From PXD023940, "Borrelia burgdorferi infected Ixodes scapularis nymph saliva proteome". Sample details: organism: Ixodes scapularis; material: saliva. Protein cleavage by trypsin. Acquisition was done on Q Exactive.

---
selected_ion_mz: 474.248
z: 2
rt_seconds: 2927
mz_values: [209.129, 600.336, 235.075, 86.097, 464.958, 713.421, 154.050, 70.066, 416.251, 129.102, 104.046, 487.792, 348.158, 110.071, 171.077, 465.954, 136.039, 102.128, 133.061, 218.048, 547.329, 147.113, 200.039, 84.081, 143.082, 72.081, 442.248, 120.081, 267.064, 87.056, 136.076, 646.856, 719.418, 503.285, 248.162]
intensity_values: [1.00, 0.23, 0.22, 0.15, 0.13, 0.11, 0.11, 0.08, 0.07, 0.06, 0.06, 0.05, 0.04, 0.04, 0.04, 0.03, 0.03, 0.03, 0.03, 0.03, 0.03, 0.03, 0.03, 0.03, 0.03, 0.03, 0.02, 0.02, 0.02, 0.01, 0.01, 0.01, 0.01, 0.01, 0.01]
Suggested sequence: SM[Oxidation]LPSPATK
Assignment confidence: 0.99
Formula: C40H70N10O14S
Calculated monoisotopic mass: 946.4794 Da
Share of listed intensity explained: 38%
Cleavages seen: 6 of 8
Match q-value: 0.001
Fragment matches: {"70.066": "Imm-P", "84.081": "Imm-K-NH3", "86.097": "Imm-L/I", "129.102": "y1-H2O", "147.113": "y1", "171.077": "b2-CH4SO", "235.075": "b2", "248.162": "y2", "348.158": "b3", "416.251": "y4", "442.248": "precursor-CH4SO 2+", "503.285": "y5", "600.336": "y6", "713.421": "y7"}